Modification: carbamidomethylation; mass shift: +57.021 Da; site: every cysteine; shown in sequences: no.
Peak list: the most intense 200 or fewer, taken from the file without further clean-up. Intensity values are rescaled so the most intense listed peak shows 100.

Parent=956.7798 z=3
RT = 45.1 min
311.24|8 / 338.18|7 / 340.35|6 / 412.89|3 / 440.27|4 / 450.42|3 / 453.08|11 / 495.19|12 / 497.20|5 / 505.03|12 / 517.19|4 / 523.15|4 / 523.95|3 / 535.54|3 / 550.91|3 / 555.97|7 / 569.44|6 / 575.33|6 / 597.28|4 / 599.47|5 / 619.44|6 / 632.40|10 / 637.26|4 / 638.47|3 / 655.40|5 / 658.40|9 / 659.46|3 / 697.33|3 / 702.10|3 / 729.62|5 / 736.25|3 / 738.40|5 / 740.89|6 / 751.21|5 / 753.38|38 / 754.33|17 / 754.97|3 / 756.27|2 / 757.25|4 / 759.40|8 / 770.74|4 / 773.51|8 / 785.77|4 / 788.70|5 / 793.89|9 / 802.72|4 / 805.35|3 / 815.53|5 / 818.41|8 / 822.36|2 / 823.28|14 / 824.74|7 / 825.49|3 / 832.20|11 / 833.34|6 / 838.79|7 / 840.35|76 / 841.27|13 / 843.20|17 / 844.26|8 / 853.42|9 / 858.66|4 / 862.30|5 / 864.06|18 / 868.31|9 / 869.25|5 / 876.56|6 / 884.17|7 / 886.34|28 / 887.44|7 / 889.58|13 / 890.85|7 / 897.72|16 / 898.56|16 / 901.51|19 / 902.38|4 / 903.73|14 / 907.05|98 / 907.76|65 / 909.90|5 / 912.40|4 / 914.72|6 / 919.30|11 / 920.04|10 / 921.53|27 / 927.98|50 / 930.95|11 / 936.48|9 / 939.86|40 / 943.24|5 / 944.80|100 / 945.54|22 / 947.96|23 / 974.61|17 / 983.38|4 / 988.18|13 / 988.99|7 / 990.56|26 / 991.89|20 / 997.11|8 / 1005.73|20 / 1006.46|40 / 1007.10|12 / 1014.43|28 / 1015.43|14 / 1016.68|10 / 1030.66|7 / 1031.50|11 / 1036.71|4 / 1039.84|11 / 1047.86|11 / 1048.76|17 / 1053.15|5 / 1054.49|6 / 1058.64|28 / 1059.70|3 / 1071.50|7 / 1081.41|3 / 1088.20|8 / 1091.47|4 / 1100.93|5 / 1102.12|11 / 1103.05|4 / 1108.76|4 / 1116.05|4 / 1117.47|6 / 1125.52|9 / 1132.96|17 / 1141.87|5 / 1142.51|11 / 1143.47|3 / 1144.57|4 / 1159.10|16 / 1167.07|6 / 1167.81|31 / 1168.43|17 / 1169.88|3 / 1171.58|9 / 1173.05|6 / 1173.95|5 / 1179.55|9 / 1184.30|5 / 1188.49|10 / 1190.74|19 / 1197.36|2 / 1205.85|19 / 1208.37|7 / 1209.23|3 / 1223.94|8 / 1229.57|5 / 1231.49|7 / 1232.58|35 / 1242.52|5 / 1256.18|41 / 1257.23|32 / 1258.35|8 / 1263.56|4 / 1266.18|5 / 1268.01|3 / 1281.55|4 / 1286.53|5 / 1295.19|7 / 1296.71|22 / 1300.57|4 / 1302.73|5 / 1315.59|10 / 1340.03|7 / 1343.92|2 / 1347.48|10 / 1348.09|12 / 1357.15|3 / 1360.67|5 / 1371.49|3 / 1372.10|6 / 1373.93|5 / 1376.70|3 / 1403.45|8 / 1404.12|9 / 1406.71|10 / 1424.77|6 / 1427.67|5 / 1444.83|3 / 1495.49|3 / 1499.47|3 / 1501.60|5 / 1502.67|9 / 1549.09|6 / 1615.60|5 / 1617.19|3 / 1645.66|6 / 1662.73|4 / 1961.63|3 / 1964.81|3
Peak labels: y(2) +YR at 338.18; y(3) +D at 453.08; y(6) +DNA at 753.38; y(7) +S at 840.35; y(13)++ at 740.89; y(15)++ +MD at 864.06; y(17)++ +GA at 927.98; y(18)++ +Q at 991.89; y(19)++ +L at 1048.76; y(22)++ +EDA at 1205.85; b(9) at 886.34; b(10) +Q at 1014.43; b(11) +G at 1071.50; b(12) +A at 1142.51; b(15) +MDI at 1501.60; b(18)++ +IAE at 907.76; b(21)++ +TIS at 1058.64; y(7)-H2O at 822.36; y(7)-NH3 at 823.28; y(8)-NH3 at 936.48; y(23)-H2O++ at 1232.58; b(9)-H2O at 868.31; b(12)-NH3 at 1125.52; b(26)++ or y(25)-H2O++ at 1347.48; y(6) iso1 at 754.33; y(7) iso1 at 841.27; b(9)-H2O iso1 at 869.25; b(9) iso1 at 887.44; b(10) iso1 at 1015.43; b(12) iso1 at 1143.47
Candidate: GVETAEDALQGAMDIIAETISDNADYR - 0.90
Modified residues: none
Calculated monoisotopic mass: 2867.3131 Da
Mass error: +1.6 ppm
Intensity explained: 28%
Observed mass: 2867.318 Da

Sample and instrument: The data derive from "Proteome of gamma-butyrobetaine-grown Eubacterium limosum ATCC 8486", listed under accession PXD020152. Source species: Eubacterium limosum. The sample: strain: ATCC 8486; genome: CP019962.1; material: cells; treatment: gamma-butyrobetaine as growth substrate; dose: 50 mM; medium: defined anaerobic low salt medium. Peptides were produced with trypsin as the protease. Instrument = Orbitrap Fusion. MS2 resolution: low (0.5 m/z tolerance).